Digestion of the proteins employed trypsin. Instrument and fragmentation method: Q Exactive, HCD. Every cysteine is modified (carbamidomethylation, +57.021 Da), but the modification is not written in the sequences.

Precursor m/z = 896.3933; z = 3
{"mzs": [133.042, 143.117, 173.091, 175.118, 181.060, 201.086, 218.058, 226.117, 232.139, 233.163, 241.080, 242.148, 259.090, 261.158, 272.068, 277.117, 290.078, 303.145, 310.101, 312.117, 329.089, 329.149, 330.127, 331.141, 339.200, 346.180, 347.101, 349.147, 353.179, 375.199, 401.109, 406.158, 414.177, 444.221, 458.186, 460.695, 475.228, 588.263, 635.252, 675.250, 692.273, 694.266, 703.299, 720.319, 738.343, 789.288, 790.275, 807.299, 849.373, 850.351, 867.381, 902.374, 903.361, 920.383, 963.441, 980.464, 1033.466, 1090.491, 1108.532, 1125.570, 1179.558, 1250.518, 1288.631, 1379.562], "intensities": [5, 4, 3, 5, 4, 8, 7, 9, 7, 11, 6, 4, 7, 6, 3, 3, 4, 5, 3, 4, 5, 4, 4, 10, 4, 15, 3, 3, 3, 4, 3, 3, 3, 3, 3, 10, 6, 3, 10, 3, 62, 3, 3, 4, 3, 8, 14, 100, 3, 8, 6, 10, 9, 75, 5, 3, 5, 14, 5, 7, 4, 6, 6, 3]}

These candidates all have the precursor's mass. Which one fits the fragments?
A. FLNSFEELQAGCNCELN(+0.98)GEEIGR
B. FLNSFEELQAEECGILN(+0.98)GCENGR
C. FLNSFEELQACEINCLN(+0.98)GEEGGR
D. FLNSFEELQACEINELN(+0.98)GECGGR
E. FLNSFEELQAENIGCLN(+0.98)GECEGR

FLNSFEELQAEECGILN(+0.98)GCENGR, option B.

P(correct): 99%
Peak annotations:
m/z 175.118: y1
m/z 232.139: y2
m/z 346.180: y3
m/z 635.252: y5
m/z 692.273: y6
m/z 807.299: y7
m/z 920.383: y8
m/z 460.695: y8++
m/z 1033.466: y9
m/z 1090.491: y10
m/z 1250.518: y11
m/z 1379.562: y12
m/z 261.158: b2
m/z 375.199: b3
m/z 738.343: b6
m/z 867.381: b7
m/z 980.464: b8
m/z 1108.532: b9
m/z 1179.558: b10
m/z 675.250: y6-NH3
m/z 789.288: y7-H2O
m/z 790.275: y7-NH3
m/z 902.374: y8-H2O
m/z 903.361: y8-NH3
m/z 444.221: b4-H2O
m/z 849.373: b7-H2O
m/z 850.351: b7-NH3
m/z 963.441: b8-NH3
m/z 233.163: a2
m/z 173.091: int AE-CO
m/z 201.086: int AE
m/z 218.058: int CG
m/z 241.080: int EE-H2O
m/z 242.148: int LQ
m/z 259.090: int EE
m/z 272.068: int EC-H2O
m/z 277.117: int FE
m/z 290.078: int EC
m/z 312.117: int AEE-H2O
m/z 329.089: int ECG-H2O
m/z 330.127: int AEE
m/z 331.141: int CGI
m/z 347.101: int ECG
m/z 349.147: int NSF
m/z 406.158: int FEE
m/z 458.186: int QAEE
m/z 133.042: C(cam) immonium